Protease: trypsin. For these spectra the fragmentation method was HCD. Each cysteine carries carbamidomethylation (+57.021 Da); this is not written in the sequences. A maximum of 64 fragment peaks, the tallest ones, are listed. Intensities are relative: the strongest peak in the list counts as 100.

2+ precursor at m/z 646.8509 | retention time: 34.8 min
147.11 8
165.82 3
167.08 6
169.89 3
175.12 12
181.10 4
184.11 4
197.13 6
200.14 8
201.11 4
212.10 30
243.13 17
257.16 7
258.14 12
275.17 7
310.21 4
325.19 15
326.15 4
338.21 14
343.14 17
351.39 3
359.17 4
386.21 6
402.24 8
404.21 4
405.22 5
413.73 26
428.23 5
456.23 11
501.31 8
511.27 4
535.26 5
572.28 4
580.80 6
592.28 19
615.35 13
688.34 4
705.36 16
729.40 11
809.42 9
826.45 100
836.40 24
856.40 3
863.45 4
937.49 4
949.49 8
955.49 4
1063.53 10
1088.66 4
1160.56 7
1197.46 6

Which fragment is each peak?
175.12: y1, 184.11: PN-CO internal, 197.13: a2, 212.10: PN internal, 243.13: LE internal, 310.21: a3, 338.21: b3, 402.24: y3, 405.22: y7-NH3^2+, 413.73: y7^2+, 501.31: y4, 615.35: y5, 729.40: y6, 809.42: y7-NH3, 826.45: y7, 937.49: y8-H2O, 955.49: y8

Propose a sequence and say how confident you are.
[Gln->pyro-Glu]-QILEPNNVNLR
Estimated probability: 0.99
Probably mixed in: MPNIMIGMEQK [z=2] - 147.11: y1, 275.17: y2, 343.14: b3, 404.21: y3, 456.23: b4, 535.26: y4, 592.28: y5, 705.36: y6, 836.40: y7, 1063.53: y9